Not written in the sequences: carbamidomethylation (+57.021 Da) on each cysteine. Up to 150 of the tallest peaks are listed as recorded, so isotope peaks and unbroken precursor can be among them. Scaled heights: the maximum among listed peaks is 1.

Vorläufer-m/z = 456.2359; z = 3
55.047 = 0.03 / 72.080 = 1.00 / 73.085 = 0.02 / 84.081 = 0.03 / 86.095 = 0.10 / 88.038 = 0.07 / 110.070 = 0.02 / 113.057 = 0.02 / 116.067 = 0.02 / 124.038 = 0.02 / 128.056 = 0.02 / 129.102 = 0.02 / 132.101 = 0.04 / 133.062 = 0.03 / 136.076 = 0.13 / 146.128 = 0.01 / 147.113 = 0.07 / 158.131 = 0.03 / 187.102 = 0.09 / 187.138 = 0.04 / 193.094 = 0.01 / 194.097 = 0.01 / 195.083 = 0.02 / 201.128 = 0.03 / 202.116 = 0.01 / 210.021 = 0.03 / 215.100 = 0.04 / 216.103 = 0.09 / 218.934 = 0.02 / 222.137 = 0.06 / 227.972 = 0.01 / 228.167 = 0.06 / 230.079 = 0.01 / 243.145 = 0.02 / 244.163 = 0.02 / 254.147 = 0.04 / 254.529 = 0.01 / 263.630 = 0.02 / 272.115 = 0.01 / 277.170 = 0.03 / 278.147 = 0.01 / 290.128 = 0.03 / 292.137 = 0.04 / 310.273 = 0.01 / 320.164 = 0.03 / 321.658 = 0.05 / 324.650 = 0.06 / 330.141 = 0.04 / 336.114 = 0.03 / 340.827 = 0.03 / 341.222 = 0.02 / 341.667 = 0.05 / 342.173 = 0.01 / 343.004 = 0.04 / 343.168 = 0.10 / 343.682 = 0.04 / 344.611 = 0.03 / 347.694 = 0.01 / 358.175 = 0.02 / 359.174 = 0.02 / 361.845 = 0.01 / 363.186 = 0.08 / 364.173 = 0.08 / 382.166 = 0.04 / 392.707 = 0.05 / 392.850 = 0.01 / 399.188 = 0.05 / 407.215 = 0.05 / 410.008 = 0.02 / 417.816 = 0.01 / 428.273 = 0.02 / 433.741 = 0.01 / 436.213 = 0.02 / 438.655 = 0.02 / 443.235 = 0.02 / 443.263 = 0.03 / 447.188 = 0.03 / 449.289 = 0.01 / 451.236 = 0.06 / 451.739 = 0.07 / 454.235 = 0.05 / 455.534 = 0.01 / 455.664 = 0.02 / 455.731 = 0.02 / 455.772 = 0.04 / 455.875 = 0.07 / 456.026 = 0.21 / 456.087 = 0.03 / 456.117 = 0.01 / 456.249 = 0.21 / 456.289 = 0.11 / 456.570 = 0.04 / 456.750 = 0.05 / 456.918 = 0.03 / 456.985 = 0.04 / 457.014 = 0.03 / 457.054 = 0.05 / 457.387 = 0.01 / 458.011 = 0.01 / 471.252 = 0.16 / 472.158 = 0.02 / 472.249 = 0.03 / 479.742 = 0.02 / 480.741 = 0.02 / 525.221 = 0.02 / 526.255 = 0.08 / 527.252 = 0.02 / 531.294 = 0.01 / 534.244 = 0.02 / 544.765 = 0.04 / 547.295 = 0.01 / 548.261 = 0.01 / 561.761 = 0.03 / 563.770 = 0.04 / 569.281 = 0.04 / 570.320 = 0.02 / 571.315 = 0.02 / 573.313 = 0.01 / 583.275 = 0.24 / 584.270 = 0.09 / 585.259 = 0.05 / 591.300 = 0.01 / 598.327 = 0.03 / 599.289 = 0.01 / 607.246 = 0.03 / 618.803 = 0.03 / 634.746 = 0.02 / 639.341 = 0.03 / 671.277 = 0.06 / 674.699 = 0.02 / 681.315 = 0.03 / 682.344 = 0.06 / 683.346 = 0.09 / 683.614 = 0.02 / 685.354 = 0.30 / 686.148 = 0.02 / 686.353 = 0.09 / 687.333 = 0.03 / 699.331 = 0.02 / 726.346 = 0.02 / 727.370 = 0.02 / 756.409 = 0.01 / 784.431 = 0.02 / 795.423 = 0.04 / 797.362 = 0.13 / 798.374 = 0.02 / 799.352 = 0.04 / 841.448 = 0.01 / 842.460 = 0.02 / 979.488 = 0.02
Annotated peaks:
| m/z | ion |
|---|---|
| 147.113 | y1 |
| 363.186 | y3 |
| 526.255 | y4 |
| 263.630 | y4++ |
| 583.275 | y5 |
| 292.137 | y5++ |
| 682.344 | y6 |
| 341.667 | y6++ |
| 797.362 | y7 |
| 399.188 | y7++ |
| 243.145 | b2 |
| 358.175 | b3 |
| 471.252 | b4 |
| 570.320 | b5 |
| 685.354 | b6 |
| 784.431 | b7 |
| 392.707 | b7++ |
| 841.448 | b8 |
| 129.102 | y1-H2O |
| 454.235 | b4-NH3 |
| 443.263 | a4 |
| 230.079 | ND internal |
| 72.080 | Imm-V |
| 84.081 | Imm-K-NH3 |
| 86.095 | Imm-L/I |
| 88.038 | Imm-D |
| 136.076 | Imm-Y |
| 73.085 | Imm-V 13C |
| 686.353 | b6 13C |
Proposed sequence: KNDIVDVGYSEK 99%
Monoisotopic mass: 1365.6776 Da
Error: +6.0 ppm
Bonds covered: 9 of 11
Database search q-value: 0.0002
From protein: Apoptotic chromatin condensation inducer in the nucleus (L484_020120, W9RB93)
Observed mass: 1365.686 Da
Residues whose order the peaks leave open: K1-N2, S10-E11

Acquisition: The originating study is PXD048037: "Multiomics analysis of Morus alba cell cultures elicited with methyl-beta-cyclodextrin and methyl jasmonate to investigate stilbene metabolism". Taxon: Morus alba. Sample details: material: suspension culture cells; extract: total protein, phenol extraction, tryptic digest. The enzyme used for digestion was trypsin. Precursors were fragmented using CID; instrument: 6550 iFunnel Q-TOF LC/MS.